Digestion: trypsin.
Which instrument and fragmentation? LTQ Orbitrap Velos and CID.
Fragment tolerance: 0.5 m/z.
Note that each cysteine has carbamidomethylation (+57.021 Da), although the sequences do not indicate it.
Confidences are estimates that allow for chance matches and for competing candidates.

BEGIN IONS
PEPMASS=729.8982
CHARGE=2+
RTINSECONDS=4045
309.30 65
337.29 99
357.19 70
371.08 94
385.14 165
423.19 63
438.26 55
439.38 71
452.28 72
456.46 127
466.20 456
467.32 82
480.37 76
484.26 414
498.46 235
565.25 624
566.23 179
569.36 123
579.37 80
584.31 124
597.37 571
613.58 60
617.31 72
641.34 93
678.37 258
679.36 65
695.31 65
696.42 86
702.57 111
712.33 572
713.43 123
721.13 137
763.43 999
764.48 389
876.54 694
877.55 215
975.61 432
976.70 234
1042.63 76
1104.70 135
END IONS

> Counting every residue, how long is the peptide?
The peptide is 14 residues long.

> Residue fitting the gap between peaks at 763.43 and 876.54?
A gap of 113.11 fits leucine or isoleucine (L/I), residue mass 113.08.

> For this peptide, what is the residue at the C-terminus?
Lysine, written K.

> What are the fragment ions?
423.19 [y(3) +IYK], 579.37 [y(5) +GV], 763.43 [y(7) +PS], 876.54 [y(8) +L], 975.61 [y(9) +V], 1104.70 [y(10) +E], 484.26 [b(5)], 696.42 [b(7) +VL], 337.29 [b(4)-18], 466.20 [b(5)-18], 565.25 [b(6)-18], 678.37 [b(7)-18], 721.13 [parent-18(2+)], 467.32 [b(5)-18+i], 566.23 [b(6)-18+i], 764.48 [y(7)+i], 877.55 [y(8)+i], 976.70 [y(9)+i]

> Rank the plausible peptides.
1. EPGAEVLPSGVIYK	99%

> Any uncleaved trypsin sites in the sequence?
The peptide contains none.

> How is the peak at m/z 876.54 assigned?
The peak at m/z 876.54 is y(8): the last 8 residues (LPSGVIYK), charge 1+.

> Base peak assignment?
mz=763.43; ion=y(7); description=the last 7 residues (PSGVIYK), charge 1+

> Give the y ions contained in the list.
y3, y5, y7, y8, y9 and y10.